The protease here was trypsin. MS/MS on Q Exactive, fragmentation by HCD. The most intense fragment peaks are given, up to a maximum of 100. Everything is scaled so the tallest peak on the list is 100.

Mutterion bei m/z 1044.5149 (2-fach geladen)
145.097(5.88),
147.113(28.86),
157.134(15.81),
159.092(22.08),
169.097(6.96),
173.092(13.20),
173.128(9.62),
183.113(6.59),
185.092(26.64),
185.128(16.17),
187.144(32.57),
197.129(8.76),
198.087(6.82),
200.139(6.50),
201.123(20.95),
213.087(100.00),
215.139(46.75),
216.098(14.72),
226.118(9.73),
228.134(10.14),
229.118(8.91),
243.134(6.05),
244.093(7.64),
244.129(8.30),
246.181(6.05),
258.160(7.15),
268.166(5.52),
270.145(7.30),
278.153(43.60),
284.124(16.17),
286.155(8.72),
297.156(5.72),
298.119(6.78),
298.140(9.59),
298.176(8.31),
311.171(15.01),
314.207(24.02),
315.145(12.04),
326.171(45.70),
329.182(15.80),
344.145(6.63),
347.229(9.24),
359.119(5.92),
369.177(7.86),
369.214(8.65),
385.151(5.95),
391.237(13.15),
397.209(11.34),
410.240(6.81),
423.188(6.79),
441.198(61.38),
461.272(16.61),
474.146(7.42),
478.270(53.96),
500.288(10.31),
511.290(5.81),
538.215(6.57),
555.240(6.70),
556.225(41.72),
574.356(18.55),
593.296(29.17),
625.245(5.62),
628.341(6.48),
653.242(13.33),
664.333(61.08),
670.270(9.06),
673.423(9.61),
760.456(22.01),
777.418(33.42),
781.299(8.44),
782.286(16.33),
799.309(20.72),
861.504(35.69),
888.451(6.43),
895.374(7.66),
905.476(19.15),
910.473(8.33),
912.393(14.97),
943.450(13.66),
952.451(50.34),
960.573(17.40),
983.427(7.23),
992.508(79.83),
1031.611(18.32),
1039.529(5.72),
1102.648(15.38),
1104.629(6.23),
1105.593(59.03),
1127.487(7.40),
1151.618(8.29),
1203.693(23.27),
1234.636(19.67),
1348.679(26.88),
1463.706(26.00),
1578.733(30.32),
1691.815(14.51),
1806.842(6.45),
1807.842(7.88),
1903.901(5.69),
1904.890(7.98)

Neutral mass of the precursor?
2087.015 Da [(m/z − 1.00728) × 2].

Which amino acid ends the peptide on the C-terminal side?
K (lysine).

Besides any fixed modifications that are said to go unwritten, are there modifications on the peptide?
Nope.

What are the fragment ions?
y1 147.113 | y2 278.153 | y3 391.237 | y4 478.270 | y5 593.296 | y6 664.333 | y7 777.418 | y8 905.476 | y9 992.508 | y10 1105.593 | y11 1234.636 | y12 1348.679 | y13 1463.706 | y14 1578.733 | y15 1691.815 | y16 1806.842 | y17 1903.901 | y17^2 952.451 | b2 185.128 | b4 397.209 | b9 983.427 | y8-17 888.451 | y17-18^2 943.450 | a2 157.134 | a4 369.214 | int. APD 284.124 | int. LSQ-18 311.171 | int. PDL 326.171 | int. LSQ 329.182 | int. DLD 344.145 | int. DNE 359.119 | int. PDLD 441.198 | int. DDNE 474.146 | int. PDLDD 556.225 | int. PDLDDN 670.270 | y16 iso1 1807.842 | y17 iso1 1904.890

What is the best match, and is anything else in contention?
IAPDLDDNELSQIADSLMK (99%)

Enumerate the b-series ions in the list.
b2, b4 and b9.

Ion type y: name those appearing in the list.
y1, y2, y3, y4, y5, y6, y7, y8, y9, y10, y11, y12, y13, y14, y15, y16 and y17.